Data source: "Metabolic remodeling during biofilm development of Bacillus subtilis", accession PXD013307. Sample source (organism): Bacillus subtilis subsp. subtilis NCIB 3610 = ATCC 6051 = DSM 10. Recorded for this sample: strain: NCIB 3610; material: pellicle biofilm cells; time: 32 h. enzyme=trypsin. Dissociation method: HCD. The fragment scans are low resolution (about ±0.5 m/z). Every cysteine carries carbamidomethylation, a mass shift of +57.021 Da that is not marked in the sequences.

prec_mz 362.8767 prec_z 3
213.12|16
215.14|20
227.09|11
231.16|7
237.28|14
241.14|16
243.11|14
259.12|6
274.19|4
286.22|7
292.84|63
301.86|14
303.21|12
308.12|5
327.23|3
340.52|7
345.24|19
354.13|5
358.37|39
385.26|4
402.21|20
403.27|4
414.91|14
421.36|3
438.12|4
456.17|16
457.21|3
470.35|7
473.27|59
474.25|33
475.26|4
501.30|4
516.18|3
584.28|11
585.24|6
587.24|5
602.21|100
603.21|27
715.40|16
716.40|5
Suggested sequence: EELIEAVRK (prob. 99%)
Molecular formula: C47H83N13O16; Theoretical neutral mass: 1085.6081 Da; Mass error: +0.2 ppm; Bond coverage: 6 of 8; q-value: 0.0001; Source protein: 6-phosphogluconate dehydrogenase, NADP(+)-dependent, decarboxylating (gndA, P80859); Protein's organism: Bacillus subtilis
Fragment assignments: 237.28 (y4 2+), 241.14 (b2-H2O), 243.11 (b4 2+), 259.12 (b2), 286.22 (y2-NH3), 292.84 (y5-H2O 2+), 301.86 (y5 2+), 303.21 (y2), 354.13 (b3-H2O), 358.37 (y6 2+), 385.26 (y3-NH3), 402.21 (y3), 403.27 (y3 iso1), 414.91 (y7 2+), 473.27 (y4), 584.28 (y5-H2O), 602.21 (y5), 603.21 (y5 iso1), 715.40 (y6), 716.40 (y6 iso1)